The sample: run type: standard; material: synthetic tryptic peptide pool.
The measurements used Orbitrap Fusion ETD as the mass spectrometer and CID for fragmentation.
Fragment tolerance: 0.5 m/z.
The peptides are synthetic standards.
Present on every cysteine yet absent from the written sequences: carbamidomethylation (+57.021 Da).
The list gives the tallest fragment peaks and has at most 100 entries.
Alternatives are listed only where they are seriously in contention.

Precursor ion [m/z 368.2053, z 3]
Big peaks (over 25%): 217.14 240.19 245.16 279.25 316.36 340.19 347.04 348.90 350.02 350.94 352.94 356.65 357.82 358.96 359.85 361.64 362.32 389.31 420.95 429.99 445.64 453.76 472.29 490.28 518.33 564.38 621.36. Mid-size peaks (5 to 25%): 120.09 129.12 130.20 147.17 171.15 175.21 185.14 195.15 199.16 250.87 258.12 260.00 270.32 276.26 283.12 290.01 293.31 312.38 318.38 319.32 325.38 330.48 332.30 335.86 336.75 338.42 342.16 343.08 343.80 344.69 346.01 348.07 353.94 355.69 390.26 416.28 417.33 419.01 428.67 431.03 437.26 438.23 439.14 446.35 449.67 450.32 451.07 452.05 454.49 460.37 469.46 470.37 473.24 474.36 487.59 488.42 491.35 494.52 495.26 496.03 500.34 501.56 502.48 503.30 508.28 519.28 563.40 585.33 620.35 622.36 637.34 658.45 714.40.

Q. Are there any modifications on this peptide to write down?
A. No modifications to list.

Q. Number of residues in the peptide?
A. Peptide length = 9 residues.

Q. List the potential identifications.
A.
- DEKVLELEK	99%

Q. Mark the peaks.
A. y(7)^2 = 429.99 | prec-H2O^3 = 362.32 | y(3) = 389.31 | y(4) = 518.33 | b(4) = 472.29 | a(2) = 217.14 | b(2) = 245.16 | y(5)^2 = 316.36 | b(5)^2 = 293.31 | y(8)^2 = 494.52 | y(1) = 147.17 | y(4) iso1 = 519.28 | y(3) iso1 = 390.26 | b(5) = 585.33 | b(4) iso1 = 473.24 | y(2) = 276.26 | b(6) = 714.40

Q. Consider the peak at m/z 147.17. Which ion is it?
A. The peak at m/z 147.17 is y(1): the last residue (K), charge 1+.

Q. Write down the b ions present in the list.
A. b2, b4, b5 and b6.

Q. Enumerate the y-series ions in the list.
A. y1, y2, y3, y4, y5, y7 and y8.